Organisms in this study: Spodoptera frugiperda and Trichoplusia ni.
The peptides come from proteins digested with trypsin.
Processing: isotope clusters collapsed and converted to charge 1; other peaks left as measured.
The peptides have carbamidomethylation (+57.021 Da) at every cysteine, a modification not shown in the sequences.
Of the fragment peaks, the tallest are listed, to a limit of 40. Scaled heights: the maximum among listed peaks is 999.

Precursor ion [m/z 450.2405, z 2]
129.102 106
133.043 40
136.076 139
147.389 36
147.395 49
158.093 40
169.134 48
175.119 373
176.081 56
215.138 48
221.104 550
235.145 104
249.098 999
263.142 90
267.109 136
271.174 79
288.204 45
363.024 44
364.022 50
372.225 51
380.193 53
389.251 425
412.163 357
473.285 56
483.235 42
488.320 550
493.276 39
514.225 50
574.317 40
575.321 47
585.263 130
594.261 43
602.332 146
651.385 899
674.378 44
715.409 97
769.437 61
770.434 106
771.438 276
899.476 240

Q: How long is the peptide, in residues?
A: It has 7 residues.

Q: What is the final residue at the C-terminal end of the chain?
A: Arginine [R].

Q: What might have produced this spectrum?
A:
1. [Gln->pyro-Glu]-QHYVTIR (prob. 99%)

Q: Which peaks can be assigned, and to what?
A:
136.076 Imm-Y
158.093 y_1-NH3
175.119 y_1
215.138 int TI
221.104 a_2
235.145 int YV-CO
249.098 b_2
263.142 int YV
271.174 y_2-NH3
288.204 y_2
372.225 y_3-NH3
389.251 y_3
412.163 b_3
488.320 y_4
651.385 y_5
770.434 y_6-H2O
899.476 parent